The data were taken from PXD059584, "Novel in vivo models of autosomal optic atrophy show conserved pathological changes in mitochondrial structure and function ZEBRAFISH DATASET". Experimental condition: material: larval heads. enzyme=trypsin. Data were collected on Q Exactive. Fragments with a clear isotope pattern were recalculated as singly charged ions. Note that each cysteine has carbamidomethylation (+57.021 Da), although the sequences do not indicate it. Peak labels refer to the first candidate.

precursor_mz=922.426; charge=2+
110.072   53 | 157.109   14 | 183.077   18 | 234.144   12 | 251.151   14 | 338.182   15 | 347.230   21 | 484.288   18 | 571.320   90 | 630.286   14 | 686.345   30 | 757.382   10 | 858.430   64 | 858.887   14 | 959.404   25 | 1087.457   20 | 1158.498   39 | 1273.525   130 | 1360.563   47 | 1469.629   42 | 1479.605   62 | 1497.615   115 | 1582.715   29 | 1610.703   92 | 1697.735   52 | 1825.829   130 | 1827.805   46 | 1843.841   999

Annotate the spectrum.
| m/z | ion |
|---|---|
| 234.144 | y2 |
| 347.230 | y3 |
| 484.288 | y4 |
| 571.320 | y5 |
| 686.345 | y6 |
| 757.382 | y7 |
| 630.286 | b5 |
| 959.404 | b8 |
| 1087.457 | b9 |
| 1158.498 | b10 |
| 1273.525 | b11 |
| 1360.563 | b12 |
| 1497.615 | b13 |
| 1610.703 | b14 |
| 1697.735 | b15 |
| 1479.605 | b13-H2O |
| 1469.629 | a13 |
| 1582.715 | a14 |
| 1843.841 | prec |
| 338.182 | internal SHL |
| 110.072 | H immonium |

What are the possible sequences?
RQSEEAEEQAN[+0.9840]SHLSK (99%)

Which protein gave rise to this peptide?
Myosin heavy chain, fast skeletal muscle (myhz1.3, B8A569), residues 1882 to 1897; number of other genes with the same peptide: 5.

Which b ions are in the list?
b5, b8, b9, b10, b11, b12, b13, b14 and b15.